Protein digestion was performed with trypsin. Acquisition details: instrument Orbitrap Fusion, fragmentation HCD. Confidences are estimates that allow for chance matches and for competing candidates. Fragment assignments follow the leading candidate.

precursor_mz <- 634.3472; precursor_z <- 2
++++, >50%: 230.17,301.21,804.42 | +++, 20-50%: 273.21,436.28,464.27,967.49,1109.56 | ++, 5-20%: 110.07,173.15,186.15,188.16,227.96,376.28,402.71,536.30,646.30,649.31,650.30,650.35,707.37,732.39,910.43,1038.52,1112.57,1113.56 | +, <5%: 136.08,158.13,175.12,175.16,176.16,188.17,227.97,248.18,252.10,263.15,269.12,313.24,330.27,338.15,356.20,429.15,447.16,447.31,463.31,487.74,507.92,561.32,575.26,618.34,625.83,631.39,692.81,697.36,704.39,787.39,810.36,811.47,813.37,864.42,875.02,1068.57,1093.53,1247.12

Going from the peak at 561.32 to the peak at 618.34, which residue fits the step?
A difference of 57.02 is observed; it matches glycine (G), residue mass 57.02.

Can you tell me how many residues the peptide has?
The peptide has 7 residues.

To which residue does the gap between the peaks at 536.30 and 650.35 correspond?
The two peaks differ by 114.05; this matches asparagine (N), residue mass 114.04.

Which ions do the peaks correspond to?
376.28 → y1 +K(tmt)
536.30 → y2 +C(cam)
650.35 → y3 +N
707.37 → y4 +G
804.42 → y5 +P
402.71 → y5²⁺
967.49 → y6 +Y
301.21 → b1 +(tmt)-A
464.27 → b2 +Y
561.32 → b3 +P
618.34 → b4 +G
732.39 → b5 +N
787.39 → y5-NH3
273.21 → a1
436.28 → a2
704.39 → a5
625.83 → parent-NH3²⁺
269.12 → int(PGN)
429.15 → int(PGNC(cam))
136.08 → imm(Y)
230.17 → tag ion

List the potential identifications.
(tmt)-AYPGNC(cam)K(tmt)
ID confidence: secure, 99%

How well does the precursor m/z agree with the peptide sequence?
Taking 634.3471 as the calculated m/z, the error equals +0.2 ppm.